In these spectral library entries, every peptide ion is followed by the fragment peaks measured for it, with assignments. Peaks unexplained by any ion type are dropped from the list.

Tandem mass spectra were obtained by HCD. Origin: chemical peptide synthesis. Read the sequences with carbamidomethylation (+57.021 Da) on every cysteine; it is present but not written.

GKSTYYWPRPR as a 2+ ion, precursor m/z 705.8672
112.086=24 (immonium R-NH3), 136.075=59 (immonium Y), 169.097=24 (b2-NH3), 175.119=100 (y1), 186.123=86 (b2), 254.160=31 (y2-H2O), 255.145=61 (b3-H2O), 272.172=59 (y2), 273.155=27 (b3), 508.299=67 (y4-NH3)
519.266=23 (y7 2+), 525.328=72 (y4), 613.308=40 (y9 2+), 694.384=47 (y5-NH3), 696.853=30 (p-H2O 2+), 697.356=31 (p-NH3 2+), 711.403=49 (y5), 857.435=53 (y6-NH3), 874.473=44 (y6), 1020.503=43 (y7-NH3)
1121.550=25 (b9-H2O), 1138.584=28 (y8), 1139.560=23 (b9), 1208.580=51 (y9-NH3), 1225.605=26 (y9)
P(correct): 0.99